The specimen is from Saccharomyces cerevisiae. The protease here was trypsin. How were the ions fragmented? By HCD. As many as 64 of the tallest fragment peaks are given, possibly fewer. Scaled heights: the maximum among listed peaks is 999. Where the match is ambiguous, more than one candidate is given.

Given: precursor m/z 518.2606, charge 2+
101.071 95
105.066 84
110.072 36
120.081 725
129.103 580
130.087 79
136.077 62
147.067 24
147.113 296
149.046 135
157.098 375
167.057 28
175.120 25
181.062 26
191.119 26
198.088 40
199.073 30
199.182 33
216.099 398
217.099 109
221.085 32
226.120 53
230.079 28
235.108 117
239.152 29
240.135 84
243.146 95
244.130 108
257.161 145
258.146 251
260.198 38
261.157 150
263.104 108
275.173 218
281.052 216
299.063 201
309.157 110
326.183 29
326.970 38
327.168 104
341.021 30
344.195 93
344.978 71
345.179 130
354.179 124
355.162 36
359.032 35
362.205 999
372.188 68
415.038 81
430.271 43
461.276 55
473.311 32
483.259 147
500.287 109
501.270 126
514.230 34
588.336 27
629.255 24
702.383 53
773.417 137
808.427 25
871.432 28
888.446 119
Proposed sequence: FDANDNVLK, high
PTMs: none
Backbone bonds with an ion: 7 of 8
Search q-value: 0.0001
Protein's organism: Saccharomyces cerevisiae
Precursor neutral mass: 1034.507 Da
Marked peaks: {"147.11": "y1+", "260.20": "y2+", "473.31": "y4+", "588.34": "y5+", "702.38": "y6+", "773.42": "y7+", "888.45": "y8+", "263.10": "b2+", "129.10": "y1-H2O+", "130.09": "y1-NH3+", "235.11": "a2+", "120.08": "Imm-F"}